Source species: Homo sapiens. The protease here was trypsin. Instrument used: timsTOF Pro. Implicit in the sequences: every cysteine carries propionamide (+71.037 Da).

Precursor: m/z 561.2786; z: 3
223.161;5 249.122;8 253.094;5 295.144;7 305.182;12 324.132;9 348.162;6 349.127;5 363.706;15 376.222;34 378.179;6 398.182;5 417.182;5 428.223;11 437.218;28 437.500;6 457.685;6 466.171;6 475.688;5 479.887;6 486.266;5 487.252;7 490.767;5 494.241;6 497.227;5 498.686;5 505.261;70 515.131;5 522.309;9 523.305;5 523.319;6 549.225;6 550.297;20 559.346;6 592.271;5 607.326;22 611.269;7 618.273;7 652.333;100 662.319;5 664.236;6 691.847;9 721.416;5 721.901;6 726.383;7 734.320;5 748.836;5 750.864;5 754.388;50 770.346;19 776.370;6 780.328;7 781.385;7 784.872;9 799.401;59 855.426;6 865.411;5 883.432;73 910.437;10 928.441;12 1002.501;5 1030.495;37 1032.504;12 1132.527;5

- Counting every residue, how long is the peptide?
  The peptide has 15 residues.

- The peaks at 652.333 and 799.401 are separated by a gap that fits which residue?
  The distance between the peaks is 147.068, which fits the residue mass of phenylalanine (F), 147.068.

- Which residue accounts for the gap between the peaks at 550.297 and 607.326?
  Peak-to-peak difference 57.029; matches glycine (G), residue mass 57.021.

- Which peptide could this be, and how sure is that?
  LADHLGFEFFEASAK
Match confidence: very strong, 99%
Also possible: nothing close

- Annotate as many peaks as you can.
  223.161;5[none] 249.122;8[none] 253.094;5[int. DH] 295.144;7[int. FF] 305.182;12[y3+] 324.132;9[int. ADH] 348.162;6[none] 349.127;5[none] 363.706;15[none] 376.222;34[y4+] 378.179;6[none] 398.182;5[none] 417.182;5[none] 428.223;11[none] 437.218;28[b4+] 437.500;6[none] 457.685;6[none] 466.171;6[none] 475.688;5[none] 479.887;6[none] 486.266;5[none] 487.252;7[y5-H2O+] 490.767;5[none] 494.241;6[none] 497.227;5[none] 498.686;5[none] 505.261;70[y5+] 515.131;5[none] 522.309;9[none] 523.305;5[none] 523.319;6[none] 549.225;6[none] 550.297;20[b5+] 559.346;6[none] 592.271;5[none] 607.326;22[b6+] 611.269;7[none] 618.273;7[none] 652.333;100[y6+] 662.319;5[none] 664.236;6[none] 691.847;9[y12++] 721.416;5[none] 721.901;6[none] 726.383;7[none] 734.320;5[none] 748.836;5[none] 750.864;5[none] 754.388;50[b7+] 770.346;19[none] 776.370;6[y14-NH3++] 780.328;7[none] 781.385;7[y7-H2O+] 784.872;9[y14++] 799.401;59[y7+] 855.426;6[none] 865.411;5[b8-H2O+] 883.432;73[b8+] 910.437;10[y8-H2O+] 928.441;12[y8+] 1002.501;5[a9+] 1030.495;37[b9+] 1032.504;12[none] 1132.527;5[y10+]

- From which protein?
  Ras-related protein Rab-3A (RAB3A, P20336), residues 153 to 167.